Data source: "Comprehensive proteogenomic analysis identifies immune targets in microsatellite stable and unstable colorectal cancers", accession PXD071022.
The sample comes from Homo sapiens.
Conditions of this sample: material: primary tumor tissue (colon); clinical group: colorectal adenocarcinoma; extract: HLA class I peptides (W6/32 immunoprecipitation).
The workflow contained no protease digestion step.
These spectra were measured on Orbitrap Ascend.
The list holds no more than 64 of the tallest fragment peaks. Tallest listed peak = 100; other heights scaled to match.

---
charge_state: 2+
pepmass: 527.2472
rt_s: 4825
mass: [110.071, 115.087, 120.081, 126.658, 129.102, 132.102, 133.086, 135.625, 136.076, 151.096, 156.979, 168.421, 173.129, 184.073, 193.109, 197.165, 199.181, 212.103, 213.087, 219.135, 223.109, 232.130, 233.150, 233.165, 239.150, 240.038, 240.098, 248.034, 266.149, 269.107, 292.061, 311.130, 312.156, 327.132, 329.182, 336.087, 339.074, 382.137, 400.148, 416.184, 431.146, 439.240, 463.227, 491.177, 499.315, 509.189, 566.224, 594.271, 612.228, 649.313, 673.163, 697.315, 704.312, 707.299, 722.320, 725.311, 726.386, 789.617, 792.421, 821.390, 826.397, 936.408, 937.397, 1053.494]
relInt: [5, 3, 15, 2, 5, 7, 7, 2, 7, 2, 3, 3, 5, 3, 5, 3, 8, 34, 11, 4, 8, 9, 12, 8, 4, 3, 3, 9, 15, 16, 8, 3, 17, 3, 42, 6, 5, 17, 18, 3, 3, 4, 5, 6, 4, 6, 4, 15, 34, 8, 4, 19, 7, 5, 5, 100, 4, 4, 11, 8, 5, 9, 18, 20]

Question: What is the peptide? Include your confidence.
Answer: HMMPDLPNV, 99%

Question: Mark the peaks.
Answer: 110.071 = immonium H | 212.103 = int PN | 213.087 = int PD | 232.130 = y(2) | 240.098 = b(4)-H2O^2+ | 269.107 = b(2) | 312.156 = y(3)-NH3 | 329.182 = y(3) | 382.137 = b(3)-H2O | 400.148 = b(3) | 612.228 = b(5) | 697.315 = a(6) | 707.299 = b(6)-H2O | 725.311 = b(6) | 936.408 = b(8)

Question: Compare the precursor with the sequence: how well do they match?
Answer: Error +1.4 ppm vs. calculated m/z 527.2464.

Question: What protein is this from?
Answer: Elongator complex protein 3 (ELP3, Q9H9T3), residues 284 to 292.